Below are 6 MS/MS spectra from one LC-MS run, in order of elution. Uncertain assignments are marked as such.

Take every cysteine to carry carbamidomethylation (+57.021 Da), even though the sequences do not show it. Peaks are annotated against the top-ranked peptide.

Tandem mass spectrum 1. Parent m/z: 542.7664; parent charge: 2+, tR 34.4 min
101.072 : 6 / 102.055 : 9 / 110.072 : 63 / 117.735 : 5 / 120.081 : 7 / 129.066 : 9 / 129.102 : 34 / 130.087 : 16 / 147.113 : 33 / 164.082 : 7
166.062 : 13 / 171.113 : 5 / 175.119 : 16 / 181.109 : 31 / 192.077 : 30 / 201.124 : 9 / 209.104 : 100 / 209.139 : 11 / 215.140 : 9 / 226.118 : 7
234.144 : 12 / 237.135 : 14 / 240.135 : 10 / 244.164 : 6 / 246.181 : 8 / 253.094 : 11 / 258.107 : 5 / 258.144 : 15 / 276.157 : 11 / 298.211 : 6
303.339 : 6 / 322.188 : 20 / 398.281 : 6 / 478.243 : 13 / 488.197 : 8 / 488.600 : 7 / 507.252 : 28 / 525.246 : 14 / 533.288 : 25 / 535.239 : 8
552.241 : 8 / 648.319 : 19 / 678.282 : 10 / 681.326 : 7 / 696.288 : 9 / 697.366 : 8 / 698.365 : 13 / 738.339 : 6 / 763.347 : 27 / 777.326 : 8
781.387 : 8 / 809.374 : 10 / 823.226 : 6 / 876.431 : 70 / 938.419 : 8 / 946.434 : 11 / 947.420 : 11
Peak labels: imm(E) (102.055) | imm(H) (110.072) | y1-H2O (129.102) | y1-NH3 (130.087) | y1 (147.113) | int. GI (171.113) | a2 (181.109) | b2 (209.104) | y2-H2O (258.144) | y2 (276.157) | b3 (322.188) | y9²⁺ (507.252) | y5 (533.288) | b5 (552.241) | y6 (648.319) | b7-H2O (678.282) | b7 (696.288) | y7 (763.347) | a8 (781.387) | b8 (809.374) | y8 (876.431) | b9 (938.419)
Rank 1: AHLDDSGIEK, secure, 99%
Formula: C45H73N13O18
Share of listed intensity explained: 63%

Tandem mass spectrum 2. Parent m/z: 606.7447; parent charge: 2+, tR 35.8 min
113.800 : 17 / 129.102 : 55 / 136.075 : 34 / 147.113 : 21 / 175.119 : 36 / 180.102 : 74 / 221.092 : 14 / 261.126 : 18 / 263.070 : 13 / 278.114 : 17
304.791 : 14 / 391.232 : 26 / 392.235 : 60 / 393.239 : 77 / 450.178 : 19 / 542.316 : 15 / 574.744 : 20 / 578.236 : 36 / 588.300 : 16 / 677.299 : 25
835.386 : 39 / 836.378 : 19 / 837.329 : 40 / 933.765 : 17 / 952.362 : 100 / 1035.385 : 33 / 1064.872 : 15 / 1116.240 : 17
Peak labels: y1 (175.119) | b2 (261.126) | y3 (450.178) | p-CH4SO²⁺ (574.744) | y4 (578.236) | y5 (677.299) | y6 (837.329) | y7 (952.362)
Rank 1: IM(+15.99)DCVQCDR, secure, 99%
Formula: C45H77N15O18S3
Share of listed intensity explained: 33%

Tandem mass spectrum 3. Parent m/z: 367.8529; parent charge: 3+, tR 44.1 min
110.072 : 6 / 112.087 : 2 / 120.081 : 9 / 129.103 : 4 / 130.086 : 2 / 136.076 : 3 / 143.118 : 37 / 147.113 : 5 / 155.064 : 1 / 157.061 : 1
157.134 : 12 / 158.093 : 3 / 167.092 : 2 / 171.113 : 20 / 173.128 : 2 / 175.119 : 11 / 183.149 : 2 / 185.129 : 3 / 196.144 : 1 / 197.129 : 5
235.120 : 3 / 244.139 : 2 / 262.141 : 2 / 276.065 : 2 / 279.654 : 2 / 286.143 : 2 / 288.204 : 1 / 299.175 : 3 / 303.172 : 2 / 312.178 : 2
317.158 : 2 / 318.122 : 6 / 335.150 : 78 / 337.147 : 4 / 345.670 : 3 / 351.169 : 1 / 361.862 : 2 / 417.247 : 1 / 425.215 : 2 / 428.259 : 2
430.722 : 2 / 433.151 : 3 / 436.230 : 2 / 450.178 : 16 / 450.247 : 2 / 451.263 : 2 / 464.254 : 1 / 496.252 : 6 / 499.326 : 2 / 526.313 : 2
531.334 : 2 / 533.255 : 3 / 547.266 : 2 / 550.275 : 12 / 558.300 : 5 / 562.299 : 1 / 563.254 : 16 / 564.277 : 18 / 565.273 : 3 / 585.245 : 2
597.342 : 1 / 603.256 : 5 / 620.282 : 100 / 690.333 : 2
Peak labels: imm(H) (110.072) | imm(R-NH3) (112.087) | imm(F) (120.081) | y1-NH3 (158.093) | y1 (175.119) | y5²⁺ (299.175) | y2 (312.178) | y4 (526.313) | y5 (597.342)
Rank 1: NNEFATLHR, uncertain, 55%

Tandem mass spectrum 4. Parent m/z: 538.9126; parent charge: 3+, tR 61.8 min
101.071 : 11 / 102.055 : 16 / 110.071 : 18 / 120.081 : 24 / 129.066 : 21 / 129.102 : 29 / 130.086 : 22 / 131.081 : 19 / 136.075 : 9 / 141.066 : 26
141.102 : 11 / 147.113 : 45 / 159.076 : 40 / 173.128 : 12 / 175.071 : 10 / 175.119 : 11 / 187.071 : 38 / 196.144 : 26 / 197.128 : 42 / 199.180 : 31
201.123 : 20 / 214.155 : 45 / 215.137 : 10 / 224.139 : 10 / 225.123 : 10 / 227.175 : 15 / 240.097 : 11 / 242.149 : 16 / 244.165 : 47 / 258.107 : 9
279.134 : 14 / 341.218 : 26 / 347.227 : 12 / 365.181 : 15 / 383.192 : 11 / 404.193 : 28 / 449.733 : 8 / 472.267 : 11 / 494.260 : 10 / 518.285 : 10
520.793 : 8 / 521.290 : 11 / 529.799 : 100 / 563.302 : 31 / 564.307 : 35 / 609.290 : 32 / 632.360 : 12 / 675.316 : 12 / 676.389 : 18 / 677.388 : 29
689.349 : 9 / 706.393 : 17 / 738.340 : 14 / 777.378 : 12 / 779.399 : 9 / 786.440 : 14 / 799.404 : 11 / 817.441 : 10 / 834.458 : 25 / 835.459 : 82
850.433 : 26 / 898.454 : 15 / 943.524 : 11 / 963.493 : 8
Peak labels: imm(E) (102.055) | imm(H) (110.071) | imm(F) (120.081) | y1-H2O (129.102) | y1-NH3 (130.086) | y1 (147.113) | a2 (159.076) | b2 (187.071) | b3-H2O (240.097) | b3 (258.107) | y3 (404.193) | y7²⁺ (449.733) | y7 (898.454)
Rank 1: GEATEDNPLFHPCK, probable, 90%
Formula: C69H103N19O24S
Share of listed intensity explained: 23%

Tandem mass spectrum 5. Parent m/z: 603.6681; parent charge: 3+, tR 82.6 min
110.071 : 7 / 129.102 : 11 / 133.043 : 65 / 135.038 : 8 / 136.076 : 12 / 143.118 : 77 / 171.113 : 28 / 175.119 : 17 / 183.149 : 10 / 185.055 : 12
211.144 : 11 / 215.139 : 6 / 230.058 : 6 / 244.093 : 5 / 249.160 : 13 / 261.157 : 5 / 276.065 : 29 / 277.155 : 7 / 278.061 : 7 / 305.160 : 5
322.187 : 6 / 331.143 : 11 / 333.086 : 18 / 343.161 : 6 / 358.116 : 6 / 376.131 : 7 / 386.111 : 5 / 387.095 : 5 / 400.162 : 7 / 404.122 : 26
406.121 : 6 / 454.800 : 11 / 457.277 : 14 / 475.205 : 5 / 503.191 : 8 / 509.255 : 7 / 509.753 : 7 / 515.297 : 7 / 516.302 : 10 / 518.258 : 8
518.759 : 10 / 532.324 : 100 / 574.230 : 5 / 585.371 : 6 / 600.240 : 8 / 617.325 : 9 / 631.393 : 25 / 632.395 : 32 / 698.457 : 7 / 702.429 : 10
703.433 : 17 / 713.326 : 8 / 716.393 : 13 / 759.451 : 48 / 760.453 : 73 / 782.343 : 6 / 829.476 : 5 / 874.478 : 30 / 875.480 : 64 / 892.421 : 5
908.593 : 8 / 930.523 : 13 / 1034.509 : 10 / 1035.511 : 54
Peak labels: imm(H) (110.071) | y1-H2O (129.102) | y2 (261.157) | b3 (400.162) | y8²⁺ (454.800) | y4 (457.277) | y14³⁺ (516.302) | y5 (585.371) | b5 (600.240) | y6 (698.457) | b6 (713.326) | b7-H2O (782.343) | y8 (908.593)
Rank 1: DFHAELSTPLLKPVNK, probable, 90%
Formula: C83H133N21O24
Share of listed intensity explained: 10%

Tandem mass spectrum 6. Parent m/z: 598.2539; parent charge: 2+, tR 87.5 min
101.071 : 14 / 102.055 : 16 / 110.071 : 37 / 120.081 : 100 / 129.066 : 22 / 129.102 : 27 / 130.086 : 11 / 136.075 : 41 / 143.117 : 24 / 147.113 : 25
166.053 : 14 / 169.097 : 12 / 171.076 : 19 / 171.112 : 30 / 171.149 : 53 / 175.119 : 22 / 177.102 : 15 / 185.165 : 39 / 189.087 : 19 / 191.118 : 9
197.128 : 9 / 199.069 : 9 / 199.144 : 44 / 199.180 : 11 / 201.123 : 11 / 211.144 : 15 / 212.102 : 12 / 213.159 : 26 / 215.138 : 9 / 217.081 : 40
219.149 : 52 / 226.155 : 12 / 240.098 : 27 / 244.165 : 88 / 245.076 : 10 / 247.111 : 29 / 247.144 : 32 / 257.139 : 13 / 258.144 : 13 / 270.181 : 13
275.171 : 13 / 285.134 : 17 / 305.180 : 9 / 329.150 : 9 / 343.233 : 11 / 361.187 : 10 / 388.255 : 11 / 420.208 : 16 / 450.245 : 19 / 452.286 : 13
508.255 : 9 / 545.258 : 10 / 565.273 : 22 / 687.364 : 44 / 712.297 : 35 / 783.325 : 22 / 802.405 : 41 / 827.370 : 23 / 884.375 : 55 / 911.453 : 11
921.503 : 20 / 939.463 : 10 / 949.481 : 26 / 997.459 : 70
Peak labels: imm(Q) (101.071) | imm(E) (102.055) | imm(F) (120.081) | y1 (175.119) | a2 (212.102) | b2 (240.098) | y3 (450.245) | y4 (565.273) | y6 (827.370)
Rank 1: (-17.03)-QQEDFDFQR, probable, 90%
Formula: C52H70N14O19
Share of listed intensity explained: 16%

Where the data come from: Enzymatic digestion was performed using trypsin. Fragmentation technique: HCD.